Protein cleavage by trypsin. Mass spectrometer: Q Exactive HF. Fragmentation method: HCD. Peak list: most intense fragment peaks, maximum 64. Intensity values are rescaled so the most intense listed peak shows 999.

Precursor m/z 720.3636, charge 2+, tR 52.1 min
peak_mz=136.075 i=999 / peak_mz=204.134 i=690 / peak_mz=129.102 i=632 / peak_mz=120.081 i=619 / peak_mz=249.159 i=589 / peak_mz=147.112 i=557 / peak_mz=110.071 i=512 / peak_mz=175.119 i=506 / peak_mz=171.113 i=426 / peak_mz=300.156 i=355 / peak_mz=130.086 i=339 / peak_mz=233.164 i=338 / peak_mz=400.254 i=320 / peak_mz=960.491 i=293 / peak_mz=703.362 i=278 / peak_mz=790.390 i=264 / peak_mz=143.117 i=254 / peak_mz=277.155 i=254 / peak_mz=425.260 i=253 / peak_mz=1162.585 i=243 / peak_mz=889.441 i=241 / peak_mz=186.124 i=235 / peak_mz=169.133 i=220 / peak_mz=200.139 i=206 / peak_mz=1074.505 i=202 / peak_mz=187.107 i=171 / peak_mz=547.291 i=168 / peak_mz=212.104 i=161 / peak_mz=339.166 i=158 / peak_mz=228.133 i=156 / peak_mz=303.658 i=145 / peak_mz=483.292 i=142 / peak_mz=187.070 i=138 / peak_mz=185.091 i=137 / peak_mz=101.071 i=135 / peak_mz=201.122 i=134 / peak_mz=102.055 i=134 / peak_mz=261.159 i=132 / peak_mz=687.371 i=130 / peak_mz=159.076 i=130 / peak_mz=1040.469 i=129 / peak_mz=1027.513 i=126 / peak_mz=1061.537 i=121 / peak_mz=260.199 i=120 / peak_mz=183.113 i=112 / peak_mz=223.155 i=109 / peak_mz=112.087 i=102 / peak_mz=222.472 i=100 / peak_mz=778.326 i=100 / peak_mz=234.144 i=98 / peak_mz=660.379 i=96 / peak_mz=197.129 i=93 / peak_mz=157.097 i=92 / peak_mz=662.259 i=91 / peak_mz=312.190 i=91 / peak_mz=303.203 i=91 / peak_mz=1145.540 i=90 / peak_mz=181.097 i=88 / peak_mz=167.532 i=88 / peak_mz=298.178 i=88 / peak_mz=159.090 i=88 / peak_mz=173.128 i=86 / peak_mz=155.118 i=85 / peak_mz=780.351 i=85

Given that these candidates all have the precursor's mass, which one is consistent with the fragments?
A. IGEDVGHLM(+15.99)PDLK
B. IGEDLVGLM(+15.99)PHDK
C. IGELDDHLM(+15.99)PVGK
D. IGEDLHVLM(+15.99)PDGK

C (IGELDDHLM(+15.99)PVGK). Number of matched b and y ions: 4 for A, 3 for B, 10 for C and 4 for D.

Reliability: near certain
Identified fragments: 102.055 (imm. E), 110.071 (imm. H), 129.102 (y(1)-H2O), 130.086 (y(1)-NH3), 143.117 (a(2)), 147.112 (y(1)), 171.113 (b(2)), 186.124 (y(2)-H2O), 187.107 (y(2)-NH3), 204.134 (y(2)), 300.156 (b(3)), 303.203 (y(3)), 400.254 (y(4)), 483.292 (y(5)-CH4SO), 547.291 (y(5)), 660.379 (y(6)), 780.351 (b(7)), 1040.469 (b(9))